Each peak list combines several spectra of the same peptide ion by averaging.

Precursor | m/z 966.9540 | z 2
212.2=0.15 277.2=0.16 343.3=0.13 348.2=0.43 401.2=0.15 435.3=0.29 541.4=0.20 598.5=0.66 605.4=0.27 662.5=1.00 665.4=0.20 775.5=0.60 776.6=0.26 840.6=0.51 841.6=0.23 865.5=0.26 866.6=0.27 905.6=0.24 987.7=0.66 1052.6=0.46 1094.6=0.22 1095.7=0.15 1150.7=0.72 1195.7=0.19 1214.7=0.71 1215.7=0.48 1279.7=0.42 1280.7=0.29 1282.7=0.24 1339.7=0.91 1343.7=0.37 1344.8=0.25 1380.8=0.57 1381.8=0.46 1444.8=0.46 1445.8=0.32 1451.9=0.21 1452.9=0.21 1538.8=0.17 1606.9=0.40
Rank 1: SGDASATEYFELGAVM(ox)LR
Confidence: 0.90
Molecular formula: C83H129N21O30S; Monoisotopic mass: 1931.8935 Da; Explained intensity: 35%; Backbone bonds with an ion: 7 of 17; Species: Zea mays
Fragment ions:
212.2=0.15(?) 277.2=0.16(?) 343.3=0.13(?) 348.2=0.43(?) 401.2=0.15(b5-NH3) 435.3=0.29(y3) 541.4=0.20(?) 598.5=0.66(?) 605.4=0.27(y5) 662.5=1.00(y6) 665.4=0.20(?) 775.5=0.60(y7) 776.6=0.26(y7 iso1) 840.6=0.51(?) 841.6=0.23(?) 865.5=0.26(?) 866.6=0.27(?) 905.6=0.24(?) 987.7=0.66(?) 1052.6=0.46(?) 1094.6=0.22(?) 1095.7=0.15(?) 1150.7=0.72(?) 1195.7=0.19(?) 1214.7=0.71(y10) 1215.7=0.48(y10 iso1) 1279.7=0.42(?) 1280.7=0.29(?) 1282.7=0.24(?) 1339.7=0.91(?) 1343.7=0.37(y11) 1344.8=0.25(y11 iso1) 1380.8=0.57(?) 1381.8=0.46(?) 1444.8=0.46(y12) 1445.8=0.32(y12 iso1) 1451.9=0.21(?) 1452.9=0.21(?) 1538.8=0.17(?) 1606.9=0.40(?)

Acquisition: Species of origin: Zea mays. Fragment ions were generated by HCD. Expect fragment mass errors of up to 0.5 m/z.